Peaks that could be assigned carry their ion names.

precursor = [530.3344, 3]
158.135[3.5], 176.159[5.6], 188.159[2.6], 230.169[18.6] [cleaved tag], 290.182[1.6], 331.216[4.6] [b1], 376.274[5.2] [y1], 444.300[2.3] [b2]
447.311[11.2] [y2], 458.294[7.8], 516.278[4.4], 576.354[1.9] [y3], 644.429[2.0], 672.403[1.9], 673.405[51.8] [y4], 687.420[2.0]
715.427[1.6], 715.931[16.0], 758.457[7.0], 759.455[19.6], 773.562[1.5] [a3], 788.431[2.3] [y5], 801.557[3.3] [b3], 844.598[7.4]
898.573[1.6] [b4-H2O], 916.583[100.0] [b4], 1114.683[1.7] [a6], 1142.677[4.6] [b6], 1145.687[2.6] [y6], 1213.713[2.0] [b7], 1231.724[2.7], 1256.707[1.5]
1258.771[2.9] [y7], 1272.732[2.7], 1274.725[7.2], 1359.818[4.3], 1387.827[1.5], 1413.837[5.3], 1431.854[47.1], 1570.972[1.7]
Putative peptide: (+229.16)-TIK(+229.16)DPEAK(+229.16)
Certainty: 99%
Modified residues: a TMT 6/10/11-plex tag on the N-terminus, a TMT 6/10/11-plex tag on K3 and a TMT 6/10/11-plex tag on K8; Calculated monoisotopic mass: 1587.9804 Da; Error: +0.6 ppm; Share of listed intensity explained: 58%; Backbone bonds with an ion: 7 of 7; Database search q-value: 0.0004; Source protein: Calreticulin (NEMVEDRAFT_v1g61368, A7RK57); Species: Nematostella vectensis; Neutral mass: 1587.981 Da

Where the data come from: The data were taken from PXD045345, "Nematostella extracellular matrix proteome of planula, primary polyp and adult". The material is from Nematostella vectensis. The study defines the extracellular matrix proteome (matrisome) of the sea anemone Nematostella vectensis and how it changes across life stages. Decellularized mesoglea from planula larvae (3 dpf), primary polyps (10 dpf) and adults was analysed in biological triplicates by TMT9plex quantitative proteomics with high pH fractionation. Proteolytic enzyme: trypsin. MS instrument: Q Exactive.